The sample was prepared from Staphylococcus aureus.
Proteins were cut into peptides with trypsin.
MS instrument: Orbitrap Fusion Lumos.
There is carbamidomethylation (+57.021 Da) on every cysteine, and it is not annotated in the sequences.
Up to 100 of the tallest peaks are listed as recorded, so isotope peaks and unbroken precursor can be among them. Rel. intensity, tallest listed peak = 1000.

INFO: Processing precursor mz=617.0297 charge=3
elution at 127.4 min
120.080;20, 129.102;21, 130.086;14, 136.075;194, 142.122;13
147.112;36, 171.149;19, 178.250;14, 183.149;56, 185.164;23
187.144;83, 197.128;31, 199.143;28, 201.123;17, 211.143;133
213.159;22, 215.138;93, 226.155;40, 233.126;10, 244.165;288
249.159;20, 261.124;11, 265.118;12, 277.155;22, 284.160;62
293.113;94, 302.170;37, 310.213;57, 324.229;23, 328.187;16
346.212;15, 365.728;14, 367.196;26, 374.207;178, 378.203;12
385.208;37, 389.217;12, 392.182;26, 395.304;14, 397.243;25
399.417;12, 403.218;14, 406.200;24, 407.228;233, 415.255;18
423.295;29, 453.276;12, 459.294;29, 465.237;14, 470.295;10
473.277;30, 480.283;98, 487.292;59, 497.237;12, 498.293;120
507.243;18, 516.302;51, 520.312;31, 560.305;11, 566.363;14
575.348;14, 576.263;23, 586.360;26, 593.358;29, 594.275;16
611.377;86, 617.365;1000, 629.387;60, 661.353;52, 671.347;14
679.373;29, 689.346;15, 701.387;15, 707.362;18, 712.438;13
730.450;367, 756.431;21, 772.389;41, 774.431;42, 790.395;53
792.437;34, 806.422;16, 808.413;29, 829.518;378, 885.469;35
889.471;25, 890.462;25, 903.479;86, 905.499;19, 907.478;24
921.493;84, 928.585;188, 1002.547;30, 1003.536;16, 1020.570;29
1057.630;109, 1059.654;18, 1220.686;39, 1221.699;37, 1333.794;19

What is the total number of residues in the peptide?
16 residues in total.

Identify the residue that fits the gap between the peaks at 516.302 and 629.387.
Spacing 113.085 -> leucine or isoleucine (L/I), residue mass 113.084.

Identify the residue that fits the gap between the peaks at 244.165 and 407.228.
A residue mass of 163.063, that of tyrosine (Y), matches the observed gap of 163.063.

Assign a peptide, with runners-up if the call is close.
ITLSTLYEVVLPIYPK (prob. 0.98)

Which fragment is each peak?
129.102	y1-H2O
130.086	y1-NH3
136.075	imm. Y
147.112	y1
171.149	VV-CO internal
183.149	LP-CO internal
185.164	VL-CO internal
187.144	a2
197.128	b2-H2O
199.143	VV internal
201.123	LS internal
211.143	LP internal
213.159	VL internal
215.138	b2
226.155	y2-H2O
244.165	y2
249.159	LY-CO internal
261.124	YP internal
265.118	YE-CO internal
277.155	LY internal
284.160	TLS-H2O internal
293.113	YE internal
302.170	TLS internal
310.213	b3-H2O
324.229	LPI internal
328.187	EVV internal
365.728	y6(2+)
374.207	PIY internal
378.203	TLY internal
389.217	y3-H2O
392.182	YEV internal
397.243	b4-H2O
403.218	TLST internal
406.200	LYE internal
407.228	y3
415.255	b4
423.295	VLPI internal
465.237	STLY internal
487.292	LPIY internal
498.293	b5-H2O
507.243	TLYE internal
516.302	b5
520.312	y4
611.377	b6-H2O
629.387	b6
730.450	y6
774.431	b7-H2O
829.518	y7
903.479	b8-H2O
921.493	b8
928.585	y8
1002.547	b9-H2O
1020.570	b9
1057.630	y9
1220.686	y10
1221.699	y10+i

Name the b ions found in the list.
b2, b4, b5, b6, b8 and b9.

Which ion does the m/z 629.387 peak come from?
That's b6 at m/z 629.387, in other words the first 6 residues (ITLSTL), charge 1+.

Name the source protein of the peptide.
Alpha/beta hydrolase (D7S40_08580, A0A641A7B0), residues 102 to 117; it is shared, with other genes numbering 7.

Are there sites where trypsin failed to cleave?
Zero missed sites.